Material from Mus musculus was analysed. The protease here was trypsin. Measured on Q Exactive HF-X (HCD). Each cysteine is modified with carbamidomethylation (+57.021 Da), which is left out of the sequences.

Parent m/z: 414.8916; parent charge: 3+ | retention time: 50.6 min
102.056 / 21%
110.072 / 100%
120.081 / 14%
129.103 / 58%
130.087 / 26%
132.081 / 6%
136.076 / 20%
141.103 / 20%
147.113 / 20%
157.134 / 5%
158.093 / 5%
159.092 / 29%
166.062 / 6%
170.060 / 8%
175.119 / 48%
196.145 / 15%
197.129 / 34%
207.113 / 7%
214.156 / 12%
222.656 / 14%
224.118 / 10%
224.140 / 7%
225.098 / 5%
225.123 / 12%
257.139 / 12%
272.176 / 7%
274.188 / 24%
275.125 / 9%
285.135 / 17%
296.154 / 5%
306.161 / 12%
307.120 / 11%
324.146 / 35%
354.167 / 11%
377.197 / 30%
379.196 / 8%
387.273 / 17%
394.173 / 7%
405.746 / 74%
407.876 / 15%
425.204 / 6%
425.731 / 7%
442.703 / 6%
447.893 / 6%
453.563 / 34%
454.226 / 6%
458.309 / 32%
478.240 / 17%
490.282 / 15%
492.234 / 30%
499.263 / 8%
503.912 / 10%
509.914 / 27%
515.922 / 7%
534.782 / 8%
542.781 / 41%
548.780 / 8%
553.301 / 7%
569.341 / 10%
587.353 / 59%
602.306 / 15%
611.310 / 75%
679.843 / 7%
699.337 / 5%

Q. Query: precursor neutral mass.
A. Subtract 1.00728 from the m/z and multiply the result by 3: 1241.653 Da.

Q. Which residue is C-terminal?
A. K, lysine.

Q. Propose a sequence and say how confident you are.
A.
#1 HFWCRPVIK (prob. 99%)

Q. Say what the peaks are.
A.
110.072 → imm(H)
120.081 → imm(F)
129.103 → y1-H2O
130.087 → y1-NH3
147.113 → y1
159.092 → imm(W)
257.139 → a2
285.135 → b2
307.120 → b4-H2O 2+
394.173 → b5 2+
442.703 → b6 2+
492.234 → b7 2+
548.780 → b8 2+
553.301 → y8 2+

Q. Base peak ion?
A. The m/z 110.072 peak is imm(H), meaning the immonium ion of histidine.

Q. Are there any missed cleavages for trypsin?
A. Zero missed sites.

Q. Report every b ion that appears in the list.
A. b2, b5, b6, b7 and b8.